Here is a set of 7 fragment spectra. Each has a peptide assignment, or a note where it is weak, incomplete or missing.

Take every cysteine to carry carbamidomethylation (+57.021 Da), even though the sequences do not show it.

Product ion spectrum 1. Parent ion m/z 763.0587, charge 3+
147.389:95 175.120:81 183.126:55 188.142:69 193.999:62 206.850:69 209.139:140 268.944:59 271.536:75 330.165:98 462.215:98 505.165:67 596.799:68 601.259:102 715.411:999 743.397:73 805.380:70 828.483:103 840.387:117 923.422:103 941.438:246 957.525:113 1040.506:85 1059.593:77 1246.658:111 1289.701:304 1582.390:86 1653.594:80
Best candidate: EDRAEPAATVSTTEIPTQTLR with an M+1 precursor
P(correct): 90%
Cleavages seen: 8 of 20; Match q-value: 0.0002; Protein: DnaJ homolog subfamily C member 16 (LOC113504633, A0A7E5WQ33); Position in protein: 332-352
Peak identities: y_1 (175.120); b_9-H2O++ (462.215); b_5 (601.259); y_6 (715.411); y_7 (828.483); b_8 (840.387); b_9-H2O (923.422); b_9 (941.438); y_8 (957.525); b_10 (1040.506); y_11 (1246.658)

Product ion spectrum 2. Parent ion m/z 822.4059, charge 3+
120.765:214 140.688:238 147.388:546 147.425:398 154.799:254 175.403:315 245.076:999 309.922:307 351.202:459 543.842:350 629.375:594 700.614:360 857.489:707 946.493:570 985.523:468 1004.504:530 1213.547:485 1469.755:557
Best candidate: N[Deamidated]ETLDATHLAEFHQVEGVIANR
P(correct): 85%
Mass error: -1.0 ppm; Cleavages seen: 5 of 21; Protein: phenylalanine--tRNA ligase (LOC113496381, A0A7E5VSX5); Position in protein: 353-374
Peak identities: b_2 (245.076); y_6 (629.375); y_8 (857.489); y_17++ (946.493); y_13 (1469.755)

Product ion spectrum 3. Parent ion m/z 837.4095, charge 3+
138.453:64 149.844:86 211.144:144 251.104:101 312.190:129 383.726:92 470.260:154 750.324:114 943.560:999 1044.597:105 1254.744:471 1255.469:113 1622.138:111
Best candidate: NHPGEMCGSN[Deamidated]GLPLTPSSITILGR with an M+1 precursor
P(correct): 50%
Alternatives: N[Deamidated]HPGEMCGSNGLPLTPSSITILGR with an M+1 precursor [5%]
Peak identities (top candidate): int(LP) (211.144); int(PLT) (312.190); y_9 (943.560); y_10 (1044.597); y_12 (1254.744); b_12 (1255.469)

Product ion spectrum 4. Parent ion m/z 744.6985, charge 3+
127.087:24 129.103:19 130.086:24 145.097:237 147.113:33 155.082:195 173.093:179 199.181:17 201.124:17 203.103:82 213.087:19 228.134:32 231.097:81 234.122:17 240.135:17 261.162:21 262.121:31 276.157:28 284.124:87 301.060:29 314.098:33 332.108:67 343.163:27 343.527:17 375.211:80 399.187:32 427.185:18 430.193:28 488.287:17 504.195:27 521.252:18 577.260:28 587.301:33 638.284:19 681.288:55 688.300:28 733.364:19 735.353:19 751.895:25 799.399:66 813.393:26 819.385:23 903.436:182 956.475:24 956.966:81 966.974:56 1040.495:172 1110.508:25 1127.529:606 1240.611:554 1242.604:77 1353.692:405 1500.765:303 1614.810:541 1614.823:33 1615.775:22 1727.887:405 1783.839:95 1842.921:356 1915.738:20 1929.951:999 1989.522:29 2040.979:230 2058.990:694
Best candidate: ATESDINFLLSHCRPDVEK with an M+1 precursor
P(correct): 99%
Cleavages seen: 14 of 18; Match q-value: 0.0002
Peak identities: y_1-H2O (129.103); y_1-NH3 (130.086); a_2 (145.097); y_1 (147.113); b_2-H2O (155.082); b_2 (173.093); int(LS) (201.124); int(TE-CO) (203.103); int(PD) (213.087); int(IN) (228.134); int(TE) (231.097); int(NF-CO) (234.122); int(FL) (261.162); int(NF) (262.121); y_2 (276.157); b_3-H2O (284.124); int(ESD-H2O) (314.098); int(ESD) (332.108); int(DIN) (343.163); int(SDIN) (430.193); int(INFL) (488.287); b_5 (504.195); y_5 (587.301); y_13-NH3++ (799.399); y_7 (903.436); y_16-H2O++ (956.475); y_16-NH3++ (956.966); y_8 (1040.495); y_9-NH3 (1110.508); y_9 (1127.529); y_10 (1240.611); y_11 (1353.692); y_12 (1500.765); y_13 (1614.810); y_14 (1727.887); y_15 (1842.921); y_16 (1929.951); y_17-H2O (2040.979); y_17 (2058.990)

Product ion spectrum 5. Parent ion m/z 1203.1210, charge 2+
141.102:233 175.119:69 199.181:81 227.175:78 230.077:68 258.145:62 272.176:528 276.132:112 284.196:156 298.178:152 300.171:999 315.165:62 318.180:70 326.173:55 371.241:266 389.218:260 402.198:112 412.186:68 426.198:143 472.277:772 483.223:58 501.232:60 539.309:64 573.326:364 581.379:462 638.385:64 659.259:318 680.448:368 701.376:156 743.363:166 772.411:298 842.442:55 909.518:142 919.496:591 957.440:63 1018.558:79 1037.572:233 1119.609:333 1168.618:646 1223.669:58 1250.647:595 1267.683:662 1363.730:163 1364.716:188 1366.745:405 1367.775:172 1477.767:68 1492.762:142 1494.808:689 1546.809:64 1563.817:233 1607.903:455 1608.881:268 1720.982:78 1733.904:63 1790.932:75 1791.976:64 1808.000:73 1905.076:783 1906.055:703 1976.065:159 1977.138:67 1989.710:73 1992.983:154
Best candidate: IWISN[Deamidated]GGIAEIMTVFAQTPVEK
P(correct): 90%
Mass error: -3.1 ppm; Cleavages seen: 15 of 21; Protein: Very long-chain specific acyl-CoA dehydrogenase, mitochondrial (LOC113500974, A0A7E5WBC8); Position in protein: 231-252
Peak identities: int(N[Deamidated]GG) (230.077); y_2-H2O (258.145); a_2 (272.176); int(TPV) (298.178); b_2 (300.171); int(VFA) (318.180); int(PVE) (326.173); y_4 (472.277); y_5 (573.326); y_6 (701.376); y_7 (772.411); b_8 (842.442); y_8 (919.496); y_9 (1018.558); y_10 (1119.609); y_11 (1250.647); y_12 (1363.730); y_13 (1492.762); y_14-NH3 (1546.809); y_14 (1563.817); y_16 (1733.904); y_17 (1790.932); y_19 (1992.983)

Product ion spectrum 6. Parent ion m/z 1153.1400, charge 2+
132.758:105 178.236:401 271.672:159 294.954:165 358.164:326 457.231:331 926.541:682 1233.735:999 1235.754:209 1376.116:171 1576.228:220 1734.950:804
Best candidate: DLEVLPSTSQPPIPPIPSLFR with an M+2 precursor
P(correct): 60%
Peak identities: b_3 (358.164); b_4 (457.231); y_8 (926.541); y_11 (1233.735)

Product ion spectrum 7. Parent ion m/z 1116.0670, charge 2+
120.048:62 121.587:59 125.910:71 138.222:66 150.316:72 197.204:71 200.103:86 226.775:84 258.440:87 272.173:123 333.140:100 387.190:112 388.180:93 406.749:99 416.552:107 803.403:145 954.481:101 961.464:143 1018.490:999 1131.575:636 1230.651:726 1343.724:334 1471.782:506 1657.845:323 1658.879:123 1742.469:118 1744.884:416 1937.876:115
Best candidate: VSTAQSN[Deamidated]AQIVLGSATAGGGSTPR
P(correct): 85%
Mass error: +0.2 ppm; Cleavages seen: 10 of 23; Protein: Host cell factor 1 (LOC113499867, A0A7E5W6G8); Position in protein: 533-556
Peak identities: int(AQ) (200.103); y_2 (272.173); int(STAQ) (388.180); y_9 (803.403); y_11 (961.464); y_12 (1018.490); y_13 (1131.575); y_14 (1230.651); y_15 (1343.724); y_16 (1471.782); b_18 (1657.845); y_19 (1744.884)

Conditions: The study's record names Spodoptera frugiperda and Trichoplusia ni. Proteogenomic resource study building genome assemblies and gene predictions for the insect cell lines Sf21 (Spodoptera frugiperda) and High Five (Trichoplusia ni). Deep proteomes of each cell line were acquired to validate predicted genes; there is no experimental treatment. Digestion enzyme: trypsin. Multiply charged fragments may be listed at their singly charged m/z, since the data were charge-deconvoluted.